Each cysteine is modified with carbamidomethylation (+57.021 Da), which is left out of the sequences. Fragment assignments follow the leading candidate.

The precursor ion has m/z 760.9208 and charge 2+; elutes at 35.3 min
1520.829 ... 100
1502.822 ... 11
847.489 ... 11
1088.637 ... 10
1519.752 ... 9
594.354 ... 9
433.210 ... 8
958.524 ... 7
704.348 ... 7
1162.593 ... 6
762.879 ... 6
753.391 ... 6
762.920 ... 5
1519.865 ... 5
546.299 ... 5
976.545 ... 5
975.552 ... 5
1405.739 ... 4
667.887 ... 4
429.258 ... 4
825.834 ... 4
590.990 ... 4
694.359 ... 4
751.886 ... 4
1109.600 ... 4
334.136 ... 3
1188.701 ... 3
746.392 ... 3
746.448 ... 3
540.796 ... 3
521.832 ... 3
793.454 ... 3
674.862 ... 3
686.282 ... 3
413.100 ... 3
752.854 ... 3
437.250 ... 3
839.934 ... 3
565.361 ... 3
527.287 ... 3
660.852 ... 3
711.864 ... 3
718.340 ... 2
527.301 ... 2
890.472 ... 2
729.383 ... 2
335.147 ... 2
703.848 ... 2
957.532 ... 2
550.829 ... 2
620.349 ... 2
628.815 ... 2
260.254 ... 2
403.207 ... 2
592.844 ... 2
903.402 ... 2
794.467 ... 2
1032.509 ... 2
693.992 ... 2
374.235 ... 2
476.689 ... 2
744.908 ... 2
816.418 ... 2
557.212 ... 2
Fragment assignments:
1520.83: precursor
847.49: y8
1088.64: y10
594.35: y11²⁺
433.21: b4
958.52: y9-NH3
546.30: b5
975.55: y9
667.89: y12²⁺
334.14: b3
746.45: y7
957.53: y9-H2O
Top hit: DAFVLQTGKIEATK
Probability correct: 0.90
Also possible: none
Chemical formula: C68H113N17O22; Calculated mass: 1519.8246 Da; Error: +1.6 ppm; Explained intensity: 49%; Bonds covered: 6 of 13; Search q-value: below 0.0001; Protein: Uncharacterized protein (D1632_08690, A0A3M7LA83); Measured neutral mass: 1519.827 Da; Residues the ladder does not order: D1-A2, G8-K14

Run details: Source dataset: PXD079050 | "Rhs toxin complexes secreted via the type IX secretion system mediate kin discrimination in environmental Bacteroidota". The sample under study is from Chryseobacterium nematophagum. Sample details: material: culture supernatant (secreted proteins); genotype: wild type; time: overnight culture; extract: TCA precipitation. Digest: trypsin. Spectra were acquired on timsTOF HT.